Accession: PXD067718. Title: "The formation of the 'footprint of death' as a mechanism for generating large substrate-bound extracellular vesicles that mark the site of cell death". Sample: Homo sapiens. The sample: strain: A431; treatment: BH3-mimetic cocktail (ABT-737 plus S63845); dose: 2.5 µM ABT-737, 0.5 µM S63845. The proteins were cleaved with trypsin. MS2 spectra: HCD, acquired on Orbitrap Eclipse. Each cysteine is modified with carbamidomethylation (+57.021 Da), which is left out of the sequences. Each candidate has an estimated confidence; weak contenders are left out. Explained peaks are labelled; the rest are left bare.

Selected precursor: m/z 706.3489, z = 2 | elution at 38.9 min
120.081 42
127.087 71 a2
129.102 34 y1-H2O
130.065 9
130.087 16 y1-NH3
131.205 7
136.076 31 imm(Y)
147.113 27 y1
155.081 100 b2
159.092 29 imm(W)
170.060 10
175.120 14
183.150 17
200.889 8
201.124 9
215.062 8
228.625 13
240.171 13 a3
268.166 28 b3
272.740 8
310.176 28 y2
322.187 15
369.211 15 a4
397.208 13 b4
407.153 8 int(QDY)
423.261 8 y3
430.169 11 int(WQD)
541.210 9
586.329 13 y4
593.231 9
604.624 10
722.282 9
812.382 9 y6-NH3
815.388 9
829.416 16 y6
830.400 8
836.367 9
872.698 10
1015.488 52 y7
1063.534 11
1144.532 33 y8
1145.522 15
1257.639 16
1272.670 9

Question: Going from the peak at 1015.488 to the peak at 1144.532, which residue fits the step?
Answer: Spacing 129.044 -> glutamate (E), residue mass 129.043.

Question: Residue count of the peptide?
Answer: 11 amino acid residues.

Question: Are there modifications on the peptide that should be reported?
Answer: None to report.

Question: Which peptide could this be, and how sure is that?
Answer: {"GPLEWQDYIYK": 0.99}

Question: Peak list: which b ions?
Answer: b2, b3 and b4.

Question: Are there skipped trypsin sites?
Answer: No, none.

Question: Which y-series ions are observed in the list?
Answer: y1, y2, y3, y4, y6, y7 and y8.